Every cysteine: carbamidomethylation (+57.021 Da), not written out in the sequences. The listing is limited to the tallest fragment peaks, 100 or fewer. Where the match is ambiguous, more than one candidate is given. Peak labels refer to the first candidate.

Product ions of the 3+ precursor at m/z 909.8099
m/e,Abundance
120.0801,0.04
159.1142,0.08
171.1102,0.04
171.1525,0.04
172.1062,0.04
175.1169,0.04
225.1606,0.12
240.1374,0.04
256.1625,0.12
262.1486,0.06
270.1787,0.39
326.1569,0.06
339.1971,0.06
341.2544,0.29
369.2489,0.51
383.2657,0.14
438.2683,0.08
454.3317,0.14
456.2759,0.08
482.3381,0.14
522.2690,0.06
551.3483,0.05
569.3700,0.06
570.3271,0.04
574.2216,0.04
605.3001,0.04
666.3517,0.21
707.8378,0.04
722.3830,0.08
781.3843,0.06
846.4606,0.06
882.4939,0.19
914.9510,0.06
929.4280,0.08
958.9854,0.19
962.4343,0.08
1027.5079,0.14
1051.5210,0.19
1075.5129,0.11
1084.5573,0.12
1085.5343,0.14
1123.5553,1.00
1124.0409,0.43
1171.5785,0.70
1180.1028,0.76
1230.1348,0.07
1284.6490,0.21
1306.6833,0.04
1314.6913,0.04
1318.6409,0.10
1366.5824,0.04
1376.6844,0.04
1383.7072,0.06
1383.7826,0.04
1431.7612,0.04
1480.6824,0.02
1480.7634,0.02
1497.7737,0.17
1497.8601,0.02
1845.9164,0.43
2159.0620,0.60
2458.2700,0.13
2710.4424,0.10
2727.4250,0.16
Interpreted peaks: 175.1169 (y1 +R), 262.1486 (y2 +S), 666.3517 (y5 +YLQ), 781.3843 (y6 +D), 1027.5079 (y8 +VF), 1084.5573 (y9 +G), 1171.5785 (y10 +S), 1284.6490 (y11 +I), 1383.7072 (y12 +V), 1497.7737 (y13 +N), 1845.9164 (y17), 958.9854 (y18^2 +A), 1051.5210 (y20^2 +GQ), 2159.0620 (y21 +G), 1123.5553 (y22^2 +S), 1180.1028 (y23^2 +L), 2458.2700 (y24 +V), 171.1102 (b2 +IG), 270.1787 (b3 +V), 369.2489 (b4 +V), 482.3381 (b5 +L), 569.3700 (b6 +S), 882.4939 (b10), 722.3830 (b16^2), 1480.7634 (y13-NH3), 914.9510 (y17-NH3^2), 551.3483 (b6-H2O), 341.2544 (a4), 2727.4250 (parent), 256.1625 (int(GVV)), 120.0801 (immonium F)
Assignment: IGVVLSGGQAPGGHNVISGVFDYLQSR (confident, 99%)
PTMs: none | Elemental formula: C121H191N35O37 | Theoretical neutral mass: 2726.4140 Da | Backbone bonds with an ion: 18 of 26 | Measured neutral mass: 2726.408 Da | Residues whose order the peaks leave open: I1-G2, G8-Q9, P11-H14, V20-F21, Y23-Q25

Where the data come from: The sample under study is from Actinidia chinensis. Extracellular vesicles (pollensomes) were isolated from the medium of kiwi pollen germinated in vitro and profiled by proteomics. The aim was to characterise the vesicle proteome and its markers such as ALIX homolog. Sample details: material: extracellular vesicles from pollen; treatment: germinated pollen; medium: germination medium (10% sucrose, boric acid, calcium nitrate). The proteins were cleaved with trypsin. The peptides were measured on TripleTOF 6600.